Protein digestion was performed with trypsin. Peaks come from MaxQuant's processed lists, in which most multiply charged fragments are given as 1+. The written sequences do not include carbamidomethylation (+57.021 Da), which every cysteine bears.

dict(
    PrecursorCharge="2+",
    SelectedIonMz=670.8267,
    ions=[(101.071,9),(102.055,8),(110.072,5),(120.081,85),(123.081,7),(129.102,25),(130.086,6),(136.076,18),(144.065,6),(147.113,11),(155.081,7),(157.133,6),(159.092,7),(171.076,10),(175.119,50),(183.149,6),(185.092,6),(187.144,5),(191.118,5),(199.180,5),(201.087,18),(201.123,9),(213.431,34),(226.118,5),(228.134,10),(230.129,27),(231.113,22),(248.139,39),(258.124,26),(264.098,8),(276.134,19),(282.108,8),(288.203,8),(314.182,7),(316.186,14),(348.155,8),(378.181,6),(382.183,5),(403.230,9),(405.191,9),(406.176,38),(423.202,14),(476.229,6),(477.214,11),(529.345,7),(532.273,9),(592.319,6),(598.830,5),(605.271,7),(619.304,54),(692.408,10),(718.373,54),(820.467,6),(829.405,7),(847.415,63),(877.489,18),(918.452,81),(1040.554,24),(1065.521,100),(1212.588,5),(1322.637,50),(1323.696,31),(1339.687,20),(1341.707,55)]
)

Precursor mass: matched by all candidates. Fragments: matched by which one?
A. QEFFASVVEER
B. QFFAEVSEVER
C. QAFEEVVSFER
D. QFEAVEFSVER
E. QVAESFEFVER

Final answer: B, QFFAEVSEVER.

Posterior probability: 99%
Fragment matches:
101.071: a1
102.055: E immonium
120.081: F immonium
175.119: y1
201.087: internal AE
248.139: a2
258.124: b2-18
276.134: b2
348.155: internal FAE
403.230: y3
405.191: b3-18
406.176: b3-17
423.202: b3
476.229: b4-18
477.214: b4-17
532.273: y4
605.271: b5-18
619.304: y5
718.373: y6
829.405: y7-18
847.415: y7
918.452: y8
1065.521: y9
1212.588: y10